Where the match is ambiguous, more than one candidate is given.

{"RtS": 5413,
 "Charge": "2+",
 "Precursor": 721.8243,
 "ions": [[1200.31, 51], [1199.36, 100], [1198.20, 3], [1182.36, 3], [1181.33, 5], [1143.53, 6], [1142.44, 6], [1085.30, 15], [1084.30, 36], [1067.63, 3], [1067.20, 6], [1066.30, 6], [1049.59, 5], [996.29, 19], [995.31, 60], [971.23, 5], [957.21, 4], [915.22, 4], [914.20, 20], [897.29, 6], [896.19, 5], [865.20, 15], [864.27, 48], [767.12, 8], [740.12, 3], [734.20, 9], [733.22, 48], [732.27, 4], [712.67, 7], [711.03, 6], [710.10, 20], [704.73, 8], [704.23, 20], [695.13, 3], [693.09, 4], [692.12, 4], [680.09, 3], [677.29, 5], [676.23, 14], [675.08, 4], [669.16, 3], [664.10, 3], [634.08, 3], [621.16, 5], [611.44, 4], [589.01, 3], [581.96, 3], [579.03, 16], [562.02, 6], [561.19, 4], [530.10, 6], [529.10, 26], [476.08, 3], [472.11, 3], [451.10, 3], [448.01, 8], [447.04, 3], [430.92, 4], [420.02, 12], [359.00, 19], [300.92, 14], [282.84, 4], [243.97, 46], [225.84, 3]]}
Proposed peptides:
#1 DQGFMMGFGIDPK	very strong
Formula: C64H95N15O19S2
Precursor error: -2.1 ppm
Share of listed intensity explained: 85%
Backbone bonds with an ion: 9 of 12
Measured neutral mass: 1441.634 Da
Interpreted peaks: 225.84 b(2)-H2O | 243.97 y(2) or b(2) | 300.92 b(3) | 359.00 y(3) | 420.02 a(4) | 430.92 b(4)-NH3 | 448.01 b(4) | 472.11 y(4) | 529.10 y(5) | 530.10 y(5) iso1 | 561.19 b(5)-H2O | 562.02 b(5)-NH3 | 579.03 b(5) | 676.23 y(6) | 677.29 y(6) iso1 | 692.12 b(6)-H2O | 693.09 b(6)-NH3 | 710.10 b(6) | 711.03 b(6) iso1 | 712.67 precursor-H2O++ | 733.22 y(7) | 734.20 y(7) iso1 | 767.12 b(7) | 864.27 y(8) | 865.20 y(8) iso1 | 896.19 b(8)-H2O | 914.20 b(8) | 915.22 b(8) iso1 | 971.23 b(9) | 995.31 y(9) | 996.29 y(9) iso1 | 1066.30 b(10)-H2O | 1084.30 b(10) | 1085.30 b(10) iso1 | 1142.44 y(10) | 1199.36 y(11) | 1200.31 y(11) iso1

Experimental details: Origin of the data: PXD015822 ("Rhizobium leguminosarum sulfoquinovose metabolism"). The sample under study is from Rhizobium cf. leguminosarum. Conditions of this sample: material: whole cell lysate; treatment: sulfoquinovose. Digestion protease: trypsin. Instrument and fragmentation method: LTQ Orbitrap Elite, CID. Fragment tolerance: 0.5 m/z.